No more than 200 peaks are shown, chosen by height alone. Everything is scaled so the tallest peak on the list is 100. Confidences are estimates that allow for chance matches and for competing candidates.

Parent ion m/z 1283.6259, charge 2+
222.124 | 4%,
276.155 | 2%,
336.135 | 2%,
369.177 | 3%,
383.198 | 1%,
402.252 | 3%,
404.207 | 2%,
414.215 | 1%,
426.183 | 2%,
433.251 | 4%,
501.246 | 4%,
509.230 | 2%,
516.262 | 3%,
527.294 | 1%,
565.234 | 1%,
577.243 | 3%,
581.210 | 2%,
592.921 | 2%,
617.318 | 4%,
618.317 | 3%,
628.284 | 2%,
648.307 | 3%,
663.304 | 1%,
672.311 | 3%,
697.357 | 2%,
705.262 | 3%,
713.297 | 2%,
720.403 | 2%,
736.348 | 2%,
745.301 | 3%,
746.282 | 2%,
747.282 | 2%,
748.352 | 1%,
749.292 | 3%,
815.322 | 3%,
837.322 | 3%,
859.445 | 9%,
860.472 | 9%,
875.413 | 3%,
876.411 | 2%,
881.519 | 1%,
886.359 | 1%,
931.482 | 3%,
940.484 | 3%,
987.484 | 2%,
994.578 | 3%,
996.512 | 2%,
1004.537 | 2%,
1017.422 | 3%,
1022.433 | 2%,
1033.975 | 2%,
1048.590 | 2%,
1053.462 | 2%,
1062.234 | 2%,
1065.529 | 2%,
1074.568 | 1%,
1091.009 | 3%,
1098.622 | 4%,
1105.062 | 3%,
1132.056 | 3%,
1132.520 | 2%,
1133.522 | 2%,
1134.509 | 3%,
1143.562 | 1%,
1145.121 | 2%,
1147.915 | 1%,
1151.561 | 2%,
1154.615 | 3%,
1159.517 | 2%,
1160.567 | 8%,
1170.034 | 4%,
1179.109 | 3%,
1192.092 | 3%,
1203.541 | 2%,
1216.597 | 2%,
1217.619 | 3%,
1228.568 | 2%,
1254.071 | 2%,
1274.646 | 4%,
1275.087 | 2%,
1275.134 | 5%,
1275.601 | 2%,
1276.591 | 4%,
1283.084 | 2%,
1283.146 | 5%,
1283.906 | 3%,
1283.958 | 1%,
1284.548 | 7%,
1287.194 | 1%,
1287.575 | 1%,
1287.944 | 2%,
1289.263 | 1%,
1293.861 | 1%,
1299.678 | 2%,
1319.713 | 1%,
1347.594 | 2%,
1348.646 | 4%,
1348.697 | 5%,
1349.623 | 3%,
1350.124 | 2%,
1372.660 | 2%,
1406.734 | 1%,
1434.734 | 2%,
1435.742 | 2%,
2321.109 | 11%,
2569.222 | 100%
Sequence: VFGPGGMTQDAAN[Deamidated]YLLAEINVQEK [0.85]
Modified residues: deamidation on N13 | Precursor error: -1.9 ppm | Cleavages seen: 9 of 23 | Residues whose order the peaks leave open: V1-F2, P4-Q9, D10-A12, Y14-A17, E18-I19, N20-V21, E23-K24
Peak annotations:
859.45: y7
1160.57: y22++
1274.65: p-H2O++
617.32: y5
618.32: y5 isotope
875.41: b9
1132.06: y21++
1434.73: y12
1275.09: p-NH3++
276.16: y2
876.41: b9 isotope
1132.52: b12
1435.74: y12 isotope
1151.56: y22-H2O++
628.28: b7-H2O
1133.52: b12 isotope
404.21: y3
1319.71: y11

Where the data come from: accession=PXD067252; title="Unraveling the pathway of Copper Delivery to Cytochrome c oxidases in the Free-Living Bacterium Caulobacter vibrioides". In terms of species, the sample is from Caulobacter vibrioides NA1000. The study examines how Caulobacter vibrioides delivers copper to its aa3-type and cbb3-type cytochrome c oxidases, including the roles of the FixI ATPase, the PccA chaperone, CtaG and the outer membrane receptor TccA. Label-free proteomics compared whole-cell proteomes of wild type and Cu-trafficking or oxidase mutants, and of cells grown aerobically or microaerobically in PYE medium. The sample: strain: NA1000; material: whole cells. Peptides were produced with trypsin as the protease. Data were collected on timsTOF Pro.